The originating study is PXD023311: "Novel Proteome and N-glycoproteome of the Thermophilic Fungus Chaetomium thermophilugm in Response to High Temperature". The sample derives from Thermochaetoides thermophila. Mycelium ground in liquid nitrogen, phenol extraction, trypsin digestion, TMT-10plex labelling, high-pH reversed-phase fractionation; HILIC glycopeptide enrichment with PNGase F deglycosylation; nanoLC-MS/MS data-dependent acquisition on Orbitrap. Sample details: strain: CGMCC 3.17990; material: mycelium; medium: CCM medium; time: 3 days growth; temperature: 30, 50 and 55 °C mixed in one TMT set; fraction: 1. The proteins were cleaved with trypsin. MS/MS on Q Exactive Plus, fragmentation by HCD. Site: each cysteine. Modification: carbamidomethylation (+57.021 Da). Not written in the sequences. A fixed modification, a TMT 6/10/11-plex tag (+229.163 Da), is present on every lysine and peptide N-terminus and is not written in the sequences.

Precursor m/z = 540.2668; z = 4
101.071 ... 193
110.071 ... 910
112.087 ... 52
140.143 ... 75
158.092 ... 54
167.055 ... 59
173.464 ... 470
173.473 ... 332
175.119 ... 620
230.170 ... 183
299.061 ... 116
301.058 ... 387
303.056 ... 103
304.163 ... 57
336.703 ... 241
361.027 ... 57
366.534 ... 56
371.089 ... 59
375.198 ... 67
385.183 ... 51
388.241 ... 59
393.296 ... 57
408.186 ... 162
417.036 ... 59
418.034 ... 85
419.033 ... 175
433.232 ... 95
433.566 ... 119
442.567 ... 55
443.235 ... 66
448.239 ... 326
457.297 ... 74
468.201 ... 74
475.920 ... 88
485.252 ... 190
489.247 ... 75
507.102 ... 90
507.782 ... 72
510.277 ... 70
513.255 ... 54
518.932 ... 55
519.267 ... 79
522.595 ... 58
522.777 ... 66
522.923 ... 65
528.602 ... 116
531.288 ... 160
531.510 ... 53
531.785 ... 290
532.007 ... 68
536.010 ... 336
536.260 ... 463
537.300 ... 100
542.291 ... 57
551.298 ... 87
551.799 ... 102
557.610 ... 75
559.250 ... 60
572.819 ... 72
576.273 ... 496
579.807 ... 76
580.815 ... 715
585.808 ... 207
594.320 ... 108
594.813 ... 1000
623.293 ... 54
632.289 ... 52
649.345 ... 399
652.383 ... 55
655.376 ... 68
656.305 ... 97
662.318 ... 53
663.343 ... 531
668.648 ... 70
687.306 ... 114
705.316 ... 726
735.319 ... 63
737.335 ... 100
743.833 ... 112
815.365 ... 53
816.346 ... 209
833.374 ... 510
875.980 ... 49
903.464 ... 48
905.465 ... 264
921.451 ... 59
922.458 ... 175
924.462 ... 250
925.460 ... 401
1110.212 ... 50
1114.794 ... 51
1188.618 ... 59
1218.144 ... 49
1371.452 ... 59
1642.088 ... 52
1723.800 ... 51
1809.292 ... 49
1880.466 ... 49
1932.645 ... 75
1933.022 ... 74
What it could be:
1. SAQRPGTSSSHQESNAER, probability 0.99
Precursor mass error: +0.9 ppm
Explained intensity: 51%
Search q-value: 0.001
Protein's organism: Chaetomium thermophilum
Neutral mass: 2157.038 Da
Assigned peaks: y1 = 175.12 | y2 = 304.16 | y3 = 375.20 | y4 = 489.25 | y5 = 576.27 | y6 = 705.32 | y7 = 833.37 | y14++ = 743.83 | b2 = 388.24 | b4++ = 336.70 | b8++ = 507.78 | b9++ = 551.30 | b10 = 1188.62 | b10++ = 594.81 | b11++ = 663.34 | b11+++ = 442.57 | b12+++ = 485.25 | y1-NH3 = 158.09 | y5-NH3 = 559.25 | y6-H2O = 687.31 | y7-H2O = 815.37 | y7-NH3 = 816.35 | y7-H2O++ = 408.19 | y14-NH3++ = 735.32 | b4-NH3 = 655.38 | b9-H2O++ = 542.29 | b10-H2O++ = 585.81 | p-NH3++++ = 536.01 | imm. Q = 101.07 | imm. H = 110.07 | imm. R-NH3 = 112.09 | tag ion = 230.17 | p-NH3++++ isotope = 536.26 | b9++ isotope = 551.80